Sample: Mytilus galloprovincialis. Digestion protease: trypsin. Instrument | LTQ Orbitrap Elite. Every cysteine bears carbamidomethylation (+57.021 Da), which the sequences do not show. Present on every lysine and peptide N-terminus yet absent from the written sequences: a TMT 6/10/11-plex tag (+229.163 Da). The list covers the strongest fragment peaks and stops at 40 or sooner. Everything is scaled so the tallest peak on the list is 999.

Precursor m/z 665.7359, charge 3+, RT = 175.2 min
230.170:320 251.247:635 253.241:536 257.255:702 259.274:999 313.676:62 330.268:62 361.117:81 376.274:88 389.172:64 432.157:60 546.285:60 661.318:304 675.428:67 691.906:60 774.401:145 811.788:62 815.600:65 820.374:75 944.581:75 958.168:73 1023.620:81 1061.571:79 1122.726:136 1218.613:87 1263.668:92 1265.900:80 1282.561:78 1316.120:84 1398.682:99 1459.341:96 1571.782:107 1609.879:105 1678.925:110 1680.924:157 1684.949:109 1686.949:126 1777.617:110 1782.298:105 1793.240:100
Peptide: AMNDLVEFLKK
Conf.: 90%
Not ruled out: none found
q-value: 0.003; Protein: Neutral cholesterol ester hydrolase 1 (MGAL_10B029108, A0A8B6DVU5); Residues: 434-444; Species: Mytilus galloprovincialis; Observed mass: 1994.186 Da; Order not fixed by the main ion series: A1-N3, E7-K10
Peak assignments:
  230.170 cleaved tag
  376.274 y1
  546.285 b3
  661.318 b4
  774.401 b5
  1122.726 y5